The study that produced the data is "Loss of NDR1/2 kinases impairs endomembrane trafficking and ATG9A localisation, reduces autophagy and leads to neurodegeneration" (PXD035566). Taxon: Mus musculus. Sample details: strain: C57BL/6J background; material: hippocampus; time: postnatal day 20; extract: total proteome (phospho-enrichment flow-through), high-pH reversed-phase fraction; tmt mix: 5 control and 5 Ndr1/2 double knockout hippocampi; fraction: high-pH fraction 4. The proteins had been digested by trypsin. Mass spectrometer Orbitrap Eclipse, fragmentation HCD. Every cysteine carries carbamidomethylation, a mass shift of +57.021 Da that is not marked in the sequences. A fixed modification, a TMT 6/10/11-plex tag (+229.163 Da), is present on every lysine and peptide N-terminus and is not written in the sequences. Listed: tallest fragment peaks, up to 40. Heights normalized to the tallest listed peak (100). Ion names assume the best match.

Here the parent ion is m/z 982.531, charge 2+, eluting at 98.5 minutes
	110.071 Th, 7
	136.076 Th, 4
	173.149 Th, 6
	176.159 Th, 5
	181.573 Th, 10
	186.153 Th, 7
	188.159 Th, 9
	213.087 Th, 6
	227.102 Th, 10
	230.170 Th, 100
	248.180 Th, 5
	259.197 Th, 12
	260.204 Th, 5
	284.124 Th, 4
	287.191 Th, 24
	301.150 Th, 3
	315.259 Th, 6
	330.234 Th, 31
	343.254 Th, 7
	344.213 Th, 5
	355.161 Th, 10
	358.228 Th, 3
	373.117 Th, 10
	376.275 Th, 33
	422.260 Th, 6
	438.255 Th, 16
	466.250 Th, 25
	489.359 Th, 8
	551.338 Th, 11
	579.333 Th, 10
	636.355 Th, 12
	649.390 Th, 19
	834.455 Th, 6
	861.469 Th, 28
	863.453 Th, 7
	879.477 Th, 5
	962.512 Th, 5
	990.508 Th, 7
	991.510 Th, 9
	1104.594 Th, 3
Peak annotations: none made
Top candidate: not identified
Precursor neutral mass: 1963.047 Da